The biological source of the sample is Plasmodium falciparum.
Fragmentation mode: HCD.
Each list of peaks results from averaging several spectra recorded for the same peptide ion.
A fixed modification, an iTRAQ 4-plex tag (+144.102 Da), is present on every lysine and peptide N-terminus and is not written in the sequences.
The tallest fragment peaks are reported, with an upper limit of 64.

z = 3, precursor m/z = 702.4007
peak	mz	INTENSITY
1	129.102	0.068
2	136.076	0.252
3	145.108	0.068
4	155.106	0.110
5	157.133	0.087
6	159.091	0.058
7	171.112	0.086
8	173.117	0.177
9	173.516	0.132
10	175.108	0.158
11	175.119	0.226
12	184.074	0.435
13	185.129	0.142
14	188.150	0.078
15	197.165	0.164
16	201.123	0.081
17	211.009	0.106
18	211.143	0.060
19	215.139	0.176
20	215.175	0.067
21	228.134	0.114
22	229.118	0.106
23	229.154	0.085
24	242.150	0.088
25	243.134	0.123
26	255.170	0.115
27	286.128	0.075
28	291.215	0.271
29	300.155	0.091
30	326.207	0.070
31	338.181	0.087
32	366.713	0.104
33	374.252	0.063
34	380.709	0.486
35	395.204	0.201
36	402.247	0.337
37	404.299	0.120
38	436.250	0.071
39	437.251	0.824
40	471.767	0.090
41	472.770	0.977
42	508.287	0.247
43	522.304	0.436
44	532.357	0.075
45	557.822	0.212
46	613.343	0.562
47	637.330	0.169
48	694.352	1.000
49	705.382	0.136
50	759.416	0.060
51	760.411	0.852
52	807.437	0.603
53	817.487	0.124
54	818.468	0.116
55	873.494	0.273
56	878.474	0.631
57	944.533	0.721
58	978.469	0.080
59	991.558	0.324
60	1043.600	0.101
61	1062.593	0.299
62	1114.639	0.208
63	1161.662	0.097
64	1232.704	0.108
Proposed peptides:
- SGLPNFLAVALALGELGYR	very high, 99%
Modifications: only the fixed ones; Formula: C95[13C]3H157N24[15N]O26; Explained intensity: 56%; Bond coverage: 15 of 18
Interpreted peaks: 175.119 is y1, 338.181 is y2, 395.204 is y3, 508.287 is y4, 637.330 is y5, 694.352 is y6, 807.437 is y7, 878.474 is y8, 991.558 is y9, 1062.593 is y10, 1161.662 is y11, 1232.704 is y12, 402.247 is b3, 613.343 is b5, 760.411 is b6, 873.494 is b7, 944.533 is b8, 1043.600 is b9, 1114.639 is b10, 374.252 is a3, 157.133 is int. LA-CO, 171.112 is int. GL, 185.129 is int. LA, 211.143 is int. LP, 215.139 is int. EL-CO, 242.150 is int. AVA, 243.134 is int. EL, 300.155 is int. LGE, 136.076 is imm(Y), 145.108 is tag ion